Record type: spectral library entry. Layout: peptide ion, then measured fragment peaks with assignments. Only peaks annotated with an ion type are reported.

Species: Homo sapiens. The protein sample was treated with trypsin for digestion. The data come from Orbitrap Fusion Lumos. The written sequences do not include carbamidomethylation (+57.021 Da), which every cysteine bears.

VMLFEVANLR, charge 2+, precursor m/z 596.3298
120.080 , 34 "imm(F)"
175.119 , 11 "y1"
203.120 , 71 "a2"
217.136 , 10 "internal ML-CO"
231.115 , 48 "b2"
233.165 , 19 "internal LF-CO"
245.131 , 10 "internal ML"
261.160 , 16 "internal LF"
344.200 , 17 "b3"
473.285 , 31 "y4"
572.349 , 38 "y5"
701.393 , 73 "y6"
848.459 , 100 "y7"
961.542 , 88 "y8"
Certainty: confident, 99%